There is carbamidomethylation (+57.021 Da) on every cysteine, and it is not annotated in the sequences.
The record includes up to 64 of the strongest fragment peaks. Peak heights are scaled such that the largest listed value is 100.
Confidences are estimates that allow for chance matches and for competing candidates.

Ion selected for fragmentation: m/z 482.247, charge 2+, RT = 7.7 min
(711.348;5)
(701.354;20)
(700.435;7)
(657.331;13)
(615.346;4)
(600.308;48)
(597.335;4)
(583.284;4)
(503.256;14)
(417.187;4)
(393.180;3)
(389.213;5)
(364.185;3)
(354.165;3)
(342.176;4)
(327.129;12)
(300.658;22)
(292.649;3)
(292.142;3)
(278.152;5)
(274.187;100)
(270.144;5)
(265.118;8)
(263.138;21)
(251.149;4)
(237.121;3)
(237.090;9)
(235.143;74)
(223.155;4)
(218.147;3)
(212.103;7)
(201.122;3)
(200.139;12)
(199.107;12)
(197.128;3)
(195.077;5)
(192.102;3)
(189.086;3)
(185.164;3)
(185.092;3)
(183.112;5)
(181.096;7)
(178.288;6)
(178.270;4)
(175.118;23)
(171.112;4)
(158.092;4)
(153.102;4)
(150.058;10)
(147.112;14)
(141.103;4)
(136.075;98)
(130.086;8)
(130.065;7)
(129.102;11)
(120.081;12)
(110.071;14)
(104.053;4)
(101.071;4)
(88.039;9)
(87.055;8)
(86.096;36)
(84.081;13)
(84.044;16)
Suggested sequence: VYTPNDVR (99%)
PTMs: none | Formula: C42H66N12O14 | Share of listed intensity explained: 64% | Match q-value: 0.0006 | Species: Homo sapiens | Measured neutral mass: 962.479 Da
Fragment annotation: immonium N = 87.06 | immonium D = 88.04 | immonium Y = 136.08 | y1-NH3 = 158.09 | int. TP-CO = 171.11 | y1 = 175.12 | int. TP-H2O = 181.10 | int. TP = 199.11 | int. PN = 212.10 | a2 = 235.14 | int. YT-CO = 237.12 | b2 = 263.14 | int. YT = 265.12 | y2 = 274.19 | y5-NH3++ = 292.14 | y5++ = 300.66 | int. PND = 327.13 | y6-H2O++ = 342.18 | b3 = 364.19 | y3 = 389.21 | y4 = 503.26 | y5-NH3 = 583.28 | y5 = 600.31 | y6 = 701.35

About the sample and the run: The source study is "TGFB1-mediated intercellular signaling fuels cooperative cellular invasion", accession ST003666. In terms of species, the sample is from Homo sapiens. Sample details: material: conditioned medium; strain: follower subpopulation. The digest was prepared with trypsin. MS/MS on Thermo Orbitrap Fusion Lumos Tribrid, fragmentation by HCD.